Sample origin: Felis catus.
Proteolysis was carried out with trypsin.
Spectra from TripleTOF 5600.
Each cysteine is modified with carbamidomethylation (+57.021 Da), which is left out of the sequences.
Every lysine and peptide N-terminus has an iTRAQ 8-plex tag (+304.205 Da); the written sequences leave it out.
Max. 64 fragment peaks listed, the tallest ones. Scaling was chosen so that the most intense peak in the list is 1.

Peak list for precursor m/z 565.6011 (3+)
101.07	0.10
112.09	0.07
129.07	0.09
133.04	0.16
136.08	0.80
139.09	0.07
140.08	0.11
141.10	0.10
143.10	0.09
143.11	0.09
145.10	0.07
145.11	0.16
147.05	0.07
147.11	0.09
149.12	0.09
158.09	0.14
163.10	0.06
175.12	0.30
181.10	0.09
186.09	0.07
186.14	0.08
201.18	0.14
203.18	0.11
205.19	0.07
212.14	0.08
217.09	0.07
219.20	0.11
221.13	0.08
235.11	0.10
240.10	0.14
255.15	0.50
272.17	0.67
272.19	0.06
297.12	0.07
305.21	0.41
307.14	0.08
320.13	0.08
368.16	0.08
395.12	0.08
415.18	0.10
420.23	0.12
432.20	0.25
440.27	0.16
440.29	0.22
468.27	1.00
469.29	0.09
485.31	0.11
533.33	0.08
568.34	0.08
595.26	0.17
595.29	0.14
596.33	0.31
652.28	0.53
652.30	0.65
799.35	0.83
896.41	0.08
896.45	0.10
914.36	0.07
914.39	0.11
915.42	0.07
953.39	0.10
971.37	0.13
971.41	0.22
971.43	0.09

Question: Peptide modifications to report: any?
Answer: Modifications to report: none.

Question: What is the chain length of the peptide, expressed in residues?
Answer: A total of 11 residues.

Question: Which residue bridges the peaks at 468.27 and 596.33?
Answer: The gap comes to 128.06. The residue that fits is glutamine (Q), residue mass 128.06.

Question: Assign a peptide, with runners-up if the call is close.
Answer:
  YQQGDFGYCPR (confidence 99%)

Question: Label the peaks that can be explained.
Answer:
101.07 → imm Q
112.09 → imm R-17
133.04 → imm C(cam)
136.08 → imm Y
158.09 → y1-17
175.12 → y1
255.15 → y2-17
272.17 → y2
305.21 → cleaved tag
415.18 → y3-17
432.20 → y3
440.29 → a1
468.27 → b1
568.34 → a2
595.26 → y4
596.33 → b2
652.28 → y5
799.35 → y6
896.45 → b5
914.39 → y7
953.39 → y8-18
971.41 → y8